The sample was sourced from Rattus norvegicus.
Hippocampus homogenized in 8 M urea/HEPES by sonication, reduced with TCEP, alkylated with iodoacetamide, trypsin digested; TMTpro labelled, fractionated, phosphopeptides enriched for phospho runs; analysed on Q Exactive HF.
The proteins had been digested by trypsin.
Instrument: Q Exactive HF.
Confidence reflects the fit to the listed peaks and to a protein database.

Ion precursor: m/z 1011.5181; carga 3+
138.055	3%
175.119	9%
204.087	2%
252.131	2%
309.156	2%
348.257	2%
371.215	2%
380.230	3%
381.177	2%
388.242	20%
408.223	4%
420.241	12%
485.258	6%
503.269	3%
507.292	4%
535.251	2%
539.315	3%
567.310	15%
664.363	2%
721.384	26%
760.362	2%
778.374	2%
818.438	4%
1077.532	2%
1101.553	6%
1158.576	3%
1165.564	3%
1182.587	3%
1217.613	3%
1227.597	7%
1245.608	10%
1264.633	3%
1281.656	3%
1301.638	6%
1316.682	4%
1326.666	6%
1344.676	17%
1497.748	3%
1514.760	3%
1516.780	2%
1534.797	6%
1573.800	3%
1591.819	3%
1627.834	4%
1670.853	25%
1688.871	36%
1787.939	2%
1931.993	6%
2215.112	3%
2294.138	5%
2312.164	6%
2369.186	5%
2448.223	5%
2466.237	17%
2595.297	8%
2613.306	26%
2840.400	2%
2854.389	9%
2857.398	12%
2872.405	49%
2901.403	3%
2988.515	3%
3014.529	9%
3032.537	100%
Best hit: (+304.21)-DFPGPPGEGSVPGPGVVSYTTVQDGRR - secure
PTMs: a TMTpro tag on the N-terminus
Chemical formula: C127[13C]7H207N35[15N]2O43
Monoisotopic mass: 3031.5324 Da
Matched intensity: 79%
Backbone bonds with an ion: 16 of 26
Order not shown by the fragments: P6-E8, P14-V16, S18-Q23, G25-R26
Annotation:
138.055	3% (?)
175.119	9% (y1)
204.087	2% (?)
252.131	2% (?)
309.156	2% (int GPPG)
348.257	2% (?)
371.215	2% (y3-NH3)
380.230	3% (?)
381.177	2% (int PPGE)
388.242	20% (y3)
408.223	4% (int PGPGV)
420.241	12% (b1)
485.258	6% (y4-H2O)
503.269	3% (y4)
507.292	4% (int PGPGVV)
535.251	2% (int PGPPGE)
539.315	3% (a2)
567.310	15% (b2)
664.363	2% (b3)
721.384	26% (b4)
760.362	2% (?)
778.374	2% (?)
818.438	4% (b5)
1077.532	2% (?)
1101.553	6% (b8)
1158.576	3% (b9)
1165.564	3% (y10-NH3)
1182.587	3% (y10)
1217.613	3% (a10)
1227.597	7% (b10-H2O)
1245.608	10% (b10)
1264.633	3% (y11-NH3)
1281.656	3% (y11)
1301.638	6% (?)
1316.682	4% (a11)
1326.666	6% (b11-H2O)
1344.676	17% (b11)
1497.748	3% (?)
1514.760	3% (?)
1516.780	2% (y14-H2O)
1534.797	6% (y14)
1573.800	3% (y15-H2O)
1591.819	3% (y15)
1627.834	4% (?)
1670.853	25% (y16-H2O)
1688.871	36% (y16)
1787.939	2% (y17)
1931.993	6% (y19)
2215.112	3% (y22)
2294.138	5% (y23-H2O)
2312.164	6% (y23)
2369.186	5% (y24)
2448.223	5% (y25-H2O)
2466.237	17% (y25)
2595.297	8% (y26-H2O)
2613.306	26% (y26)
2840.400	2% (b26-H2O)
2854.389	9% (?)
2857.398	12% (?)
2872.405	49% (?)
2901.403	3% (?)
2988.515	3% (?)
3014.529	9% (?)
3032.537	100% (p)